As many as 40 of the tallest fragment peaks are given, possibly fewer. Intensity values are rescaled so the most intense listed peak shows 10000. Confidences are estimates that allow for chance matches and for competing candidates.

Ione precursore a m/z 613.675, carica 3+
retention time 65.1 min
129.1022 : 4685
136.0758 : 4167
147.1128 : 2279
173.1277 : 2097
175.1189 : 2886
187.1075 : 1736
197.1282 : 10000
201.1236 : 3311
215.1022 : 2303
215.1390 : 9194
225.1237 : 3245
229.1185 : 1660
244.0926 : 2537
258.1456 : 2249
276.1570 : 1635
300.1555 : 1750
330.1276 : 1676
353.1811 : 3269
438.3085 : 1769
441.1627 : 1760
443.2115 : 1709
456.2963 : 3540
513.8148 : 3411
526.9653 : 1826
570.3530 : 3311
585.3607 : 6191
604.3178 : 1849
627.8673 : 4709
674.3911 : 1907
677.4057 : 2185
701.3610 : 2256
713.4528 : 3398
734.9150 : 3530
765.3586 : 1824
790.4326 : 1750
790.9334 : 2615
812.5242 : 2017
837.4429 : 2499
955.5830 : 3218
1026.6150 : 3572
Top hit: ELQDVDLAE[+14.0157]VKPLVEK, high, 90%
Modifications: methylation on E9 | Monoisotopic mass: 1838.0037 Da | Intensity explained: 70% | Bonds covered: 11 of 15 | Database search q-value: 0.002 | Observed mass: 1838.003 Da
Fragment assignments: 129.10 y1-H2O | 147.11 y1 | 187.11 internal-DV-CO | 201.12 internal-DL-CO | 215.10 internal-DV | 215.14 a2 | 225.12 b2-H2O | 229.12 internal-DL | 244.09 internal-QD | 258.15 y2-H2O | 276.16 y2 | 300.16 internal-DLA | 330.13 internal-DVD | 353.18 b3-H2O | 438.31 internal-VKPL | 443.21 internal-DVDL | 513.81 y9²⁺ | 570.35 y10²⁺ | 585.36 y5 | 627.87 y11²⁺ | 677.41 y12²⁺ | 713.45 y6 | 734.92 y13²⁺ | 790.43 y14-NH3²⁺ | 790.93 y14-NH3²⁺ 13C | 812.52 y7 | 955.58 y8 | 1026.62 y9

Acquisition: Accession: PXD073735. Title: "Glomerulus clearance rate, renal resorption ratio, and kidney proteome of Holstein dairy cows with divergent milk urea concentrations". This sample is of Bos taurus origin. Experimental condition: strain: German Holstein; material: kidney cortex and medulla; medium: total mixed ration, 15% crude protein. The proteins were cleaved with trypsin. The instrument in this experiment was Q Exactive HF.